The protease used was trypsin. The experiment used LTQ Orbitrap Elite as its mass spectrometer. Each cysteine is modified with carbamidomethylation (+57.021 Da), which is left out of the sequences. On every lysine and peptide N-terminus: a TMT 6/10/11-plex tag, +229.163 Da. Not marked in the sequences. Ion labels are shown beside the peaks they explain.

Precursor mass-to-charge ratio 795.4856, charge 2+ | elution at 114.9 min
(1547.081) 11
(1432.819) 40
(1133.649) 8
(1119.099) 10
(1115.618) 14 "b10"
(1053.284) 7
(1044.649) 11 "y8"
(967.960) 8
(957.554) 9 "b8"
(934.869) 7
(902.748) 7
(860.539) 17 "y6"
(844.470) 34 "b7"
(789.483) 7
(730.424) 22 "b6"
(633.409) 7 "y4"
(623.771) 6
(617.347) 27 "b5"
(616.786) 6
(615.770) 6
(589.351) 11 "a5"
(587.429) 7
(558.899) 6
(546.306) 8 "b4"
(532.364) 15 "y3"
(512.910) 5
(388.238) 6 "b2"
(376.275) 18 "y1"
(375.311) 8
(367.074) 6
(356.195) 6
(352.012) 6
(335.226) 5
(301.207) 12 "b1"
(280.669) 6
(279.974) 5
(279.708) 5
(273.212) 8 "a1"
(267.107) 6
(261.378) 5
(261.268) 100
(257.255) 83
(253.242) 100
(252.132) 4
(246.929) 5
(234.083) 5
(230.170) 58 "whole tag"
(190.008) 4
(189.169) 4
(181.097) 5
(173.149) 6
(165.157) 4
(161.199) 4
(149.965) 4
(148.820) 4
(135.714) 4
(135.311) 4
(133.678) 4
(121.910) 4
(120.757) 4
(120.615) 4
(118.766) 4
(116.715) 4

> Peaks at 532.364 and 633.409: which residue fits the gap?
The gap amounts to 101.045; the matching residue is threonine (T) at residue mass 101.048.

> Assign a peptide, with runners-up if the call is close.
ASTGALNLTGVK, 0.99

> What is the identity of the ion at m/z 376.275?
m/z 376.275 = y1; the last residue (K), charge 1+.

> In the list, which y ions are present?
y1, y3, y4, y6 and y8.

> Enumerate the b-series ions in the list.
b1, b2, b4, b5, b6, b7, b8 and b10.